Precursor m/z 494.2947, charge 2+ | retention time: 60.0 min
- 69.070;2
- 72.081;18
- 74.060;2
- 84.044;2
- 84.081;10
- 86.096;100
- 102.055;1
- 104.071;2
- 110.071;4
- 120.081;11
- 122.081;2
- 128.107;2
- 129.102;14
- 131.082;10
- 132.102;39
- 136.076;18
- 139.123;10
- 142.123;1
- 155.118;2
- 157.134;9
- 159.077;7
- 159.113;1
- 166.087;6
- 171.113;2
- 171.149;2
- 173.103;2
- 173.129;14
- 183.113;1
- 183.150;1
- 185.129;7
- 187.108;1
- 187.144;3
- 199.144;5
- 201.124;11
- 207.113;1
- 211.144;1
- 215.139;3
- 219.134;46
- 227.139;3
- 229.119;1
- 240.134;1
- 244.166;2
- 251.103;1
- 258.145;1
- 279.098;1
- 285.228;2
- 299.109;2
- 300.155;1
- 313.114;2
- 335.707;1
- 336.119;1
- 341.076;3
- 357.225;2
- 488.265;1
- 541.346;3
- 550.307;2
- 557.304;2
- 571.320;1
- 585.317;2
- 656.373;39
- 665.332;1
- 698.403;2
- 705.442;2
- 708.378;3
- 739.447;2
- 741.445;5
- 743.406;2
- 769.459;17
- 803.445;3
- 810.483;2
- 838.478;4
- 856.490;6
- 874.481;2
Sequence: VTRLADISL
Confidence in the match: 99%
PTMs: none
Molecular formula: C43H78N12O14
Theoretical neutral mass: 986.5760 Da
Precursor error: -1.2 ppm
Protein: ATP-dependent DNA helicase DDX31 (DDX31, Q9H8H2)
Position in protein: 429-437
Order not fixed by the main ion series: V1-T2, L4-A5
Fragment matches:
72.081 imm. V
74.060 imm. T
86.096 imm. L/I
132.102 y_1+
157.134 int. LA-CO
173.129 a_2+
183.113 b_2-H2O+
185.129 int. LA
201.124 b_2+
219.134 y_2+
229.119 int. DI
300.155 int. LAD
357.225 b_3+
541.346 b_5+
656.373 b_6+
769.459 b_7+
838.478 b_8-H2O+
856.490 b_8+

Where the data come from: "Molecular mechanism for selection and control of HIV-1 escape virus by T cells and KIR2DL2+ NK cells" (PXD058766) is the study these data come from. Species listed for the study: Homo sapiens and Human immunodeficiency virus 1. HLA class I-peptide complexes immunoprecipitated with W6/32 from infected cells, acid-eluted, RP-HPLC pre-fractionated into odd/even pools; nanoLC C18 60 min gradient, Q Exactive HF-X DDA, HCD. Recorded for this sample: strain: CD4.221-C*12:02; material: B lymphoblastoid cells; treatment: HIV-1 NL4-3 PolV472A infection; genotype: virus Pol V472A mutant; time: 3 days post infection; extract: HLA class I peptides (W6/32 immunoprecipitation); fraction: even fraction pool. Note that the peptides were measured with no protease digestion.